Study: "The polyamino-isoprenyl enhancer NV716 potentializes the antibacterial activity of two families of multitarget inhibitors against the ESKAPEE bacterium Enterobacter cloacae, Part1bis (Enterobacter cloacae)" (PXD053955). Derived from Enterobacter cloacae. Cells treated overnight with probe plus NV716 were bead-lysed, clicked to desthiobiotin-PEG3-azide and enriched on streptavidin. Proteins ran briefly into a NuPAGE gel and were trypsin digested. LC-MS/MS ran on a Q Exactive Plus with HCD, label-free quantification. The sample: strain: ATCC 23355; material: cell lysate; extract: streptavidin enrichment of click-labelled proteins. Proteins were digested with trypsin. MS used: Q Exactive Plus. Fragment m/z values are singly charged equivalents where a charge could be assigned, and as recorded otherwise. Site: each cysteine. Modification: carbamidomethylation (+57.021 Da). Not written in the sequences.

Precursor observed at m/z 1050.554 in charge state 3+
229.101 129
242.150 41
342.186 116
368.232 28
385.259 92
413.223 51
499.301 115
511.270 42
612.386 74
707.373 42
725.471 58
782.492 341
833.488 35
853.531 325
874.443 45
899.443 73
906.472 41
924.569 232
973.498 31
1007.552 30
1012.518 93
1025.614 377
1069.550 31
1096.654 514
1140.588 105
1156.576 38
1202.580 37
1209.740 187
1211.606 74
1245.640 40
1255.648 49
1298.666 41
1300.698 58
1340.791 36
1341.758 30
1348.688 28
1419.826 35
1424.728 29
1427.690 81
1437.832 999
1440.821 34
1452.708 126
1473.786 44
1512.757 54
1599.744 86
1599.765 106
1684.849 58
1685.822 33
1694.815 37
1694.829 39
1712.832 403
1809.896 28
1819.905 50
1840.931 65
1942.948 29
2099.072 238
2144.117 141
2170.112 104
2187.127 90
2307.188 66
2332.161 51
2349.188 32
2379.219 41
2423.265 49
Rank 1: YPHLPYQLQASEN(deam)GLPMIATAAGLLNPIR (0.95)
Formula: C143H225N37O41S
Explained intensity: 70%
Backbone bonds with an ion: 19 of 28
Species: Enterobacter cloacae
Neutral mass: 3148.640 Da
Order taken from the database: Y1-L4, P5-Q7, A10-S11, N13-G14, P27-R29
Annotation:
* 229.101 = PM internal
* 242.150 = QL internal
* 342.186 = LPM internal
* 368.232 = y3-NH3
* 385.259 = y3
* 413.223 = PMIA internal
* 499.301 = y4
* 511.270 = b4
* 612.386 = y5
* 725.471 = y6
* 782.492 = y7
* 853.531 = y8
* 899.443 = b7
* 924.569 = y9
* 1012.518 = b8
* 1025.614 = y10
* 1096.654 = y11
* 1140.588 = b9
* 1209.740 = y12
* 1298.666 = b11
* 1340.791 = y13
* 1419.826 = y14-H2O
* 1427.690 = b12
* 1437.832 = y14
* 1599.744 = b14
* 1684.849 = a15
* 1694.815 = b15-H2O
* 1712.832 = b15
* 1809.896 = b16